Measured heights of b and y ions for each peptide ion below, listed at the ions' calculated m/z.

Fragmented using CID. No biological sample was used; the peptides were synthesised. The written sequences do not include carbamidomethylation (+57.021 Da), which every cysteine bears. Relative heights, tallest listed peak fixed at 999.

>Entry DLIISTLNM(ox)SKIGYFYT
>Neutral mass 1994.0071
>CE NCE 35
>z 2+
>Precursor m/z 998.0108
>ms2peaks
283.129 = 44 = y2; 342.202 = 72 = b3;
430.197 = 100 = y3; 455.286 = 81 = b4;
542.318 = 33 = b5; 563.268 = 20 = y9^2;
593.261 = 45 = y4; 620.289 = 4 = y10^2;
643.366 = 38 = b6; 650.282 = 102 = y5;
673.373 = 16 = b12^2; 701.884 = 186 = b13^2;
727.355 = 31 = y12^2; 756.450 = 73 = b7;
763.366 = 384 = y6; 770.871 = 22 = y13^2;
783.416 = 319 = b14^2; 827.413 = 95 = y14^2;
856.950 = 901 = b15^2; 870.493 = 38 = b8;
891.461 = 275 = y7; 938.482 = 999 = b16^2;
940.497 = 47 = y16^2; 978.493 = 181 = y8;
1017.529 = 134 = b9; 1104.561 = 117 = b10;
1125.529 = 72 = y9; 1232.656 = 525 = b11;
1239.571 = 235 = y10; 1345.740 = 636 = b12;
1352.656 = 64 = y11; 1402.761 = 191 = b13;
1453.703 = 53 = y12; 1540.735 = 111 = y13;
1565.824 = 597 = b14; 1653.819 = 24 = y14;
1712.893 = 173 = b15; 1766.903 = 1 = y15;
1879.987 = 1 = y16

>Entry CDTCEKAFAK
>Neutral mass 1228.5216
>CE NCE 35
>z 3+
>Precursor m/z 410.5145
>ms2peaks
147.113 = 61 = y1; 183.113 = 15 = y3^2;
218.150 = 50 = y2; 218.631 = 50 = y4^2;
276.065 = 124 = b2; 282.679 = 77 = y5^2;
347.200 = 77 = y6^2; 365.218 = 102 = y3;
377.113 = 39 = b3; 397.644 = 19 = b6^2;
427.215 = 148 = y7^2; 433.163 = 22 = b7^2;
436.255 = 166 = y4; 477.739 = 999 = y8^2;
506.697 = 60 = b8^2; 535.253 = 305 = y9^2;
537.143 = 40 = b4; 542.215 = 72 = b9^2;
564.350 = 35 = y5; 666.186 = 44 = b5;
693.393 = 22 = y6; 794.281 = 7 = b6;
853.424 = 5 = y7; 865.318 = 24 = b7;
1012.386 = 10 = b8

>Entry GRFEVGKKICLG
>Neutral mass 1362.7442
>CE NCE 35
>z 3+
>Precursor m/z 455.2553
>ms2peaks
189.123 = 79 = y2; 214.130 = 43 = b2;
295.158 = 65 = b5^2; 295.670 = 65 = y5^2;
323.669 = 17 = b6^2; 349.154 = 50 = y3;
359.718 = 34 = y6^2; 361.198 = 38 = b3;
387.716 = 22 = b7^2; 388.228 = 194 = y7^2;
437.763 = 999 = y8^2; 462.238 = 65 = y4;
490.241 = 913 = b4; 502.284 = 11 = y9^2;
508.306 = 135 = b9^2; 575.818 = 73 = y10^2;
588.321 = 508 = b10^2; 589.309 = 287 = b5;
590.333 = 200 = y5; 644.863 = 128 = b11^2;
646.331 = 126 = b6; 653.869 = 5 = y11^2;
718.428 = 38 = y6; 774.426 = 64 = b7;
775.449 = 115 = y7; 874.518 = 7 = y8;
902.521 = 5 = b8; 1003.560 = 1 = y9;
1015.605 = 1 = b9

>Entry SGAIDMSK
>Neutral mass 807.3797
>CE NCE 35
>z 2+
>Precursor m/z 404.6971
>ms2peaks
145.061 = 299 = b2; 147.113 = 55 = y1;
216.098 = 451 = b3; 234.145 = 117 = y2;
297.152 = 14 = y5^2; 329.182 = 260 = b4;
332.670 = 185 = y6^2; 361.181 = 74 = y7^2;
365.185 = 139 = y3; 444.209 = 98 = b5;
480.212 = 794 = y4; 575.249 = 53 = b6;
593.296 = 999 = y5; 662.281 = 88 = b7;
664.333 = 697 = y6; 721.355 = 100 = y7

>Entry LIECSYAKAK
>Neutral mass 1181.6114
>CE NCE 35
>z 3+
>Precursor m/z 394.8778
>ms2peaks
147.113 = 15 = y1; 209.145 = 4 = y4^2;
218.150 = 6 = y2; 227.175 = 146 = b2;
290.676 = 13 = y5^2; 334.192 = 11 = y6^2;
346.245 = 22 = y3; 356.218 = 26 = b3;
414.208 = 93 = y7^2; 417.282 = 31 = y4;
478.729 = 999 = y8^2; 483.242 = 7 = b8^2;
516.249 = 6 = b4; 518.760 = 12 = b9^2;
535.271 = 198 = y9^2; 580.345 = 5 = y5;
603.281 = 10 = b5; 667.377 = 14 = y6;
766.344 = 1 = b6; 827.408 = 4 = y7;
837.381 = 1 = b7

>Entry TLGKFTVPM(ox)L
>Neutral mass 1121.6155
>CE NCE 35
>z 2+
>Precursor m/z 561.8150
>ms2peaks
215.139 = 71 = b2; 272.160 = 5 = b3;
274.166 = 1 = b5^2; 279.137 = 19 = y2;
374.224 = 2 = b7^2; 376.190 = 999 = y3;
400.255 = 16 = b4; 422.750 = 7 = b8^2;
426.238 = 2 = y7^2; 454.749 = 1 = y8^2;
475.258 = 87 = y4; 496.268 = 138 = b9^2;
511.291 = 8 = y9^2; 547.324 = 18 = b5;
576.306 = 1 = y5; 648.372 = 78 = b6;
723.375 = 17 = y6; 747.440 = 935 = b7;
844.493 = 13 = b8; 851.470 = 8 = y7;
908.491 = 275 = y8; 991.528 = 9 = b9;
1021.575 = 1 = y9

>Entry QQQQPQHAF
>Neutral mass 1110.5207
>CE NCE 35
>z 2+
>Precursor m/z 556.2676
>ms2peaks
166.086 = 13 = y1; 237.123 = 19 = y2;
251.624 = 1 = y4^2; 257.124 = 118 = b2;
300.150 = 9 = y5^2; 364.180 = 9 = y6^2;
374.182 = 90 = y3; 385.183 = 98 = b3;
428.209 = 36 = y7^2; 438.210 = 21 = b7^2;
473.728 = 153 = b8^2; 492.238 = 23 = y8^2;
502.241 = 26 = y4; 513.242 = 92 = b4;
599.294 = 999 = y5; 610.294 = 3 = b5;
727.352 = 53 = y6; 738.353 = 22 = b6;
855.411 = 48 = y7; 875.412 = 9 = b7;
946.449 = 4 = b8; 983.469 = 1 = y8

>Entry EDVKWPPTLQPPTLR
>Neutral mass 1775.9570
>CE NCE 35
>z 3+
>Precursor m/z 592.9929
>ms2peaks
175.119 = 6 = y1; 195.129 = 3 = y3^2;
243.655 = 27 = y4^2; 245.077 = 14 = b2;
288.203 = 7 = y2; 292.182 = 304 = y5^2;
344.145 = 13 = b3; 356.211 = 36 = y6^2;
378.190 = 4 = b6^2; 389.251 = 15 = y3;
412.753 = 42 = y7^2; 426.716 = 16 = b7^2;
463.277 = 6 = y8^2; 472.240 = 17 = b4;
486.303 = 111 = y4; 511.803 = 53 = y9^2;
533.782 = 104 = b9^2; 560.330 = 130 = y10^2;
583.356 = 999 = y5; 646.338 = 23 = b11^2;
653.369 = 79 = y11^2; 658.320 = 46 = b5;
711.415 = 218 = y6; 717.417 = 72 = y12^2;
745.388 = 5 = b13^2; 755.372 = 16 = b6;
766.951 = 67 = y13^2; 824.464 = 38 = y14^2;
824.499 = 38 = y7; 852.425 = 18 = b7;
925.547 = 27 = y8; 953.473 = 32 = b8;
1022.599 = 2 = y9; 1066.557 = 35 = b9;
1194.615 = 40 = b10

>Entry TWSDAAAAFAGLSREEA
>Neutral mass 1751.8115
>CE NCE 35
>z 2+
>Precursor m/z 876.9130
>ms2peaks
288.134 = 28 = b2; 348.140 = 25 = y3;
375.166 = 7 = b3; 490.193 = 12 = b4;
490.246 = 12 = y9^2; 504.241 = 155 = y4;
561.230 = 26 = b5; 561.283 = 26 = y11^2;
591.273 = 262 = y5; 632.267 = 61 = b6;
632.320 = 61 = y13^2; 689.833 = 9 = y14^2;
703.305 = 115 = b7; 703.347 = 115 = b14^2;
704.357 = 84 = y6; 733.350 = 16 = y15^2;
761.379 = 424 = y7; 767.868 = 227 = b15^2;
774.342 = 114 = b8; 826.389 = 11 = y16^2;
832.389 = 999 = b16^2; 832.416 = 999 = y8;
921.410 = 99 = b9; 979.484 = 315 = y9;
992.447 = 167 = b10; 1049.469 = 44 = b11;
1050.521 = 257 = y10; 1121.559 = 209 = y11;
1162.553 = 135 = b12; 1192.596 = 99 = y12;
1249.585 = 86 = b13; 1263.633 = 52 = y13;
1378.660 = 29 = y14; 1405.686 = 216 = b14;
1465.692 = 85 = y15; 1534.729 = 95 = b15

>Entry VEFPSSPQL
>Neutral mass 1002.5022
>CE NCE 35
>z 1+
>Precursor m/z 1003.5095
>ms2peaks
357.213 = 322 = y3; 376.187 = 17 = b3;
444.245 = 80 = y4; 473.239 = 23 = b4;
531.277 = 4 = y5; 560.271 = 9 = b5;
628.330 = 999 = y6; 647.304 = 391 = b6;
744.356 = 14 = b7; 775.398 = 939 = y7;
872.415 = 194 = b8; 904.441 = 6 = y8

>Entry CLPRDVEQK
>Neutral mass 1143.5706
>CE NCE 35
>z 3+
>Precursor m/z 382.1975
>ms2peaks
138.089 = 3 = y2^2; 147.113 = 16 = y1;
202.611 = 3 = y3^2; 252.145 = 5 = y4^2;
264.142 = 15 = b4^2; 274.122 = 124 = b2;
275.171 = 73 = y2; 321.655 = 18 = b5^2;
371.175 = 72 = b3; 371.189 = 72 = b6^2;
404.214 = 23 = y3; 436.235 = 999 = y7^2;
492.777 = 26 = y8^2; 503.282 = 25 = y4;
527.276 = 6 = b4; 618.309 = 10 = y5;
642.303 = 11 = b5; 741.371 = 3 = b6;
774.410 = 1 = y6; 870.414 = 3 = b7;
871.463 = 2 = y7

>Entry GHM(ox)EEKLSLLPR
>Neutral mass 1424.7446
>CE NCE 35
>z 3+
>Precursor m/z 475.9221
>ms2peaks
171.565 = 2 = b3^2; 175.119 = 25 = y1;
193.132 = 3 = y3^2; 195.088 = 231 = b2;
249.674 = 7 = y4^2; 272.172 = 112 = y2;
293.190 = 7 = y5^2; 342.123 = 38 = b3;
349.732 = 69 = y6^2; 364.655 = 17 = b6^2;
385.256 = 228 = y3; 413.779 = 38 = y7^2;
421.197 = 405 = b7^2; 464.713 = 999 = b8^2;
471.166 = 49 = b4; 478.300 = 7 = y8^2;
498.340 = 311 = y4; 521.255 = 99 = b9^2;
542.822 = 49 = y9^2; 577.797 = 71 = b10^2;
585.372 = 657 = y5; 600.208 = 326 = b5;
616.339 = 874 = y10^2; 698.456 = 188 = y6;
728.303 = 150 = b6; 826.551 = 9 = y7;
841.387 = 8 = b7; 928.419 = 5 = b8;
955.594 = 4 = y8; 1041.503 = 3 = b9;
1084.636 = 1 = y9; 1154.587 = 1 = b10

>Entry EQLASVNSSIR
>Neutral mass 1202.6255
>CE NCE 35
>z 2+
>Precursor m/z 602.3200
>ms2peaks
175.119 = 24 = y1; 258.108 = 76 = b2;
288.203 = 45 = y2; 371.193 = 56 = b3;
375.235 = 85 = y3; 381.709 = 6 = y7^2;
417.227 = 9 = y8^2; 442.230 = 43 = b4;
462.267 = 164 = y4; 473.769 = 158 = y9^2;
529.262 = 29 = b5; 537.799 = 7 = y10^2;
576.310 = 632 = y5; 628.330 = 26 = b6;
675.378 = 407 = y6; 742.373 = 14 = b7;
762.410 = 999 = y7; 829.405 = 7 = b8;
833.448 = 430 = y8; 916.437 = 6 = b9;
946.532 = 230 = y9; 1029.521 = 10 = b10;
1074.590 = 1 = y10